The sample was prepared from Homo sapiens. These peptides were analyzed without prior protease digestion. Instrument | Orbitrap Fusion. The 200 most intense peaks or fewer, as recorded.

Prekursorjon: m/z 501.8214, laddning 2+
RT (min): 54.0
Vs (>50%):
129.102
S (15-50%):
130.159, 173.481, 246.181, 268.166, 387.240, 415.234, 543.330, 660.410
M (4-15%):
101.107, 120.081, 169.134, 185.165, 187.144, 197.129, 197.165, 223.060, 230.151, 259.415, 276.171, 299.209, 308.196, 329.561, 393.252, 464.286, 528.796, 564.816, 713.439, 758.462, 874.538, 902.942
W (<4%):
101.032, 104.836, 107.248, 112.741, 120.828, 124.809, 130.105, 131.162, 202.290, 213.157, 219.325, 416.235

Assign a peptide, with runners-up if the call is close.
KTLPVAFKV (high)

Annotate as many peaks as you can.
660.410 y6 | 268.166 PVA internal | 415.234 PVAF internal | 543.330 PVAFK internal | 246.181 y2 | 393.252 y3 | 120.081 imm. F | 464.286 y4 | 874.538 y8 | 230.151 b2 | 101.107 a1 | 416.235 PVAF internal+i

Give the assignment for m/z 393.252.
m/z 393.252: y3, the last 3 residues (FKV), charge 1+.